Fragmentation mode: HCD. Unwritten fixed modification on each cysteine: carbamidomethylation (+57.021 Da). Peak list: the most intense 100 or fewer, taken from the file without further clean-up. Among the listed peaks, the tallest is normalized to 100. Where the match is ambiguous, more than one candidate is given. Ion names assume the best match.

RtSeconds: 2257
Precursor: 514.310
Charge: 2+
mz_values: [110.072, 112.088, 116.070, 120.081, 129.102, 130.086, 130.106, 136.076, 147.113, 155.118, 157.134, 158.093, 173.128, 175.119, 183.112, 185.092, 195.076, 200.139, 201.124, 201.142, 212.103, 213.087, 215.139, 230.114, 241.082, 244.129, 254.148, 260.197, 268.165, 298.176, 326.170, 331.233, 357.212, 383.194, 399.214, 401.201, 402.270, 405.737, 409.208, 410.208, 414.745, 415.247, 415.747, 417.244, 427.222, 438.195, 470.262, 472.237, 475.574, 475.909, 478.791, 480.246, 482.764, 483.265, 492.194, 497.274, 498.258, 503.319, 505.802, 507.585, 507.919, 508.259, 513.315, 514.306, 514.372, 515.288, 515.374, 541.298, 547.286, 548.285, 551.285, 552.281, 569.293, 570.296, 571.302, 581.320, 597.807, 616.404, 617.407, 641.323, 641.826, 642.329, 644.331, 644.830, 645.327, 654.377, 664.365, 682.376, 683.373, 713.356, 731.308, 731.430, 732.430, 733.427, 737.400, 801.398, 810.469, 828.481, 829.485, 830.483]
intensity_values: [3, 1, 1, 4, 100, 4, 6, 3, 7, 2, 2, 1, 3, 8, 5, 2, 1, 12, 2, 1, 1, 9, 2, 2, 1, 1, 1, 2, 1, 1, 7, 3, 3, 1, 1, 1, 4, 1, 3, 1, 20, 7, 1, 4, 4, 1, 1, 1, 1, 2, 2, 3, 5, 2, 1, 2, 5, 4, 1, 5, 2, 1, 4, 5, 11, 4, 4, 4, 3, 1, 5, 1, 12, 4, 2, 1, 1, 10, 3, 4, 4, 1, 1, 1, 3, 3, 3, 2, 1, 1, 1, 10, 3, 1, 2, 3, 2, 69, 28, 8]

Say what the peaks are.
147.113 is y(1), 260.197 is y(2), 331.233 is y(3), 402.270 is y(4), 503.319 is y(5), 616.404 is y(6), 731.430 is y(7), 828.481 is y(8), 414.745 is y(8)(2+), 478.791 is y(9)(2+), 200.139 is b(2), 129.102 is y(1)-H2O, 130.086 is y(1)-NH3, 357.212 is y(7)-H2O(2+), 810.469 is y(8)-H2O, 405.737 is y(8)-H2O(2+), 183.112 is b(2)-NH3, 254.148 is b(5)-H2O(2+), 505.802 is precursor-NH3(2+), 244.129 is internal-TAA, 326.170 is internal-PDL, 401.201 is internal-DLTA, 498.258 is internal-PDLTA, 569.293 is internal-PDLTAA, 130.106 is y(1)-H2O iso1, 201.142 is b(2) iso1, 415.247 is y(8)(2+) iso1, 415.747 is y(8)(2+) iso2, 570.296 is internal-PDLTAA iso1, 571.302 is internal-PDLTAA iso2, 617.407 is y(6) iso1, 732.430 is y(7) iso1, 733.427 is y(7) iso2, 829.485 is y(8) iso1, 830.483 is y(8) iso2

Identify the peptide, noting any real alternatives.
AKPDLTAALK [99%]

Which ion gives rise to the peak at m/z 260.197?
The peak at m/z 260.197 belongs to y(2), i.e. the last 2 residues (LK), charge 1+.